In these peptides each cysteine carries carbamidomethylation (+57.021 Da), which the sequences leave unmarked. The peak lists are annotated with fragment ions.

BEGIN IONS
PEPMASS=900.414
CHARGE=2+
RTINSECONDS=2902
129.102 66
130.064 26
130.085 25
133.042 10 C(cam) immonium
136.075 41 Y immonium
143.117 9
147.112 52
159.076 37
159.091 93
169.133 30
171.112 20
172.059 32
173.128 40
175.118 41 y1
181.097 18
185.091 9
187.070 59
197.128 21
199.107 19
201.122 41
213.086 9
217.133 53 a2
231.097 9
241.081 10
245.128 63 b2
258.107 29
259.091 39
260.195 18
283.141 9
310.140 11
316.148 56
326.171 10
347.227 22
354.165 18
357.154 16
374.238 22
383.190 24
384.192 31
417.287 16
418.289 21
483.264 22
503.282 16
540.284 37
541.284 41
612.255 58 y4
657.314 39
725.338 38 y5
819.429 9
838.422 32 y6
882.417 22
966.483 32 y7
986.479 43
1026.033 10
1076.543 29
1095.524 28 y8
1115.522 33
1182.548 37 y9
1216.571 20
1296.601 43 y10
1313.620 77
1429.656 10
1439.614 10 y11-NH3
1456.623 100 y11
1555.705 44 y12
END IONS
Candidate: FPVCNSEQLICYNR [99%]
Backbone bonds with an ion: 10 of 13 | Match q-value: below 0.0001 | From protein: Uncharacterized protein (PHATRDRAFT_49218, B7G9V4) | Neutral mass: 1798.813 Da | Stretches of unproven order: F1-P2, C11-N13

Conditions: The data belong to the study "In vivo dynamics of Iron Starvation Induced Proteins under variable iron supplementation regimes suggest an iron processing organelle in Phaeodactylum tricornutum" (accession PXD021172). Material from Phaeodactylum tricornutum was analysed. Conditions of this sample: material: cells. Protein cleavage by trypsin. Instrument for these spectra: Q Exactive Plus.